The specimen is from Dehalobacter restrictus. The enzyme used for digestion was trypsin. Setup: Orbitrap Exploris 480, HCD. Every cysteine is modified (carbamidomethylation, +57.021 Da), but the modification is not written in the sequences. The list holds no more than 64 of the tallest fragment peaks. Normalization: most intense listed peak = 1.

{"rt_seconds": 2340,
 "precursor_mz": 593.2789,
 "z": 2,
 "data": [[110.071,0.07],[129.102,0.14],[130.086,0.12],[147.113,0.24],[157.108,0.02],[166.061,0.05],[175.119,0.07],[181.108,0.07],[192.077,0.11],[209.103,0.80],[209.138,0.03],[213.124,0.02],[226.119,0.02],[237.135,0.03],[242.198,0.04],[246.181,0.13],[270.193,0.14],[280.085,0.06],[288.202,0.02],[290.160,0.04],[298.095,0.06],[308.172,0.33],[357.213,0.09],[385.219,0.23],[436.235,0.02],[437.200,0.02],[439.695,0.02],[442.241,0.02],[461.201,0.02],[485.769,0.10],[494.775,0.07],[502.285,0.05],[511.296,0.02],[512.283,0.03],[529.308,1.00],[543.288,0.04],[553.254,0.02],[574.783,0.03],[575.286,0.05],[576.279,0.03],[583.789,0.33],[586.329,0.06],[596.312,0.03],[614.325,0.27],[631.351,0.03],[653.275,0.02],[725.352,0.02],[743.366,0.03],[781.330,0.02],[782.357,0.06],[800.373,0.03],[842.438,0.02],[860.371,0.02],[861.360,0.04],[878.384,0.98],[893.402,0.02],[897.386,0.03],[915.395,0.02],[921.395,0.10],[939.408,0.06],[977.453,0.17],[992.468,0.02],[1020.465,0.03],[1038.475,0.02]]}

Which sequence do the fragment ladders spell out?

Precursor neutral mass is 1184.543 Da (m/z 593.2789, charge state 2+).

y series read C-terminus first; origin at water plus a proton (19.018):
y1 175.119: +156.101 = R
y3 437.200: +262.081 = possibly D + F, or D + M(+15.99), or M + M (order not shown)
y5 653.275: +216.075 = possibly D + T, or E + S (order not shown)
y6 781.330: +128.055 = Q
y7 878.384: +97.054 = P
y8 977.453: +99.069 = V
Between the last y ion and the whole peptide (MH+): 208.10 = possibly A + H (order not shown)

In the b series, reading runs from the N-terminus and begins at a proton (1.007):
b2 209.103: +208.096 = possibly A + H (order not shown)
b3 308.172: +99.069 = V

That gives {208.096}VPQ{216.075}{262.081}R; these steps do not settle the rest.

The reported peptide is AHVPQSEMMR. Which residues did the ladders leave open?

208.096 = AH (calculated 208.096)
216.075 = SE (calculated 216.075)
262.081 = MM (calculated 262.081)
Whole peptide: calculated 1184.543 Da, measured 1184.543.

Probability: 99%
Assignments: 175.119 y1 | 437.200 y3 | 653.275 y5 | 781.330 y6 | 878.384 y7 | 439.695 y7++ | 977.453 y8 | 209.103 b2 | 308.172 b3 | 157.108 y1-H2O | 860.371 y7-H2O | 861.360 y7-NH3 | 290.160 b3-H2O | 181.108 a2 | 110.071 H immonium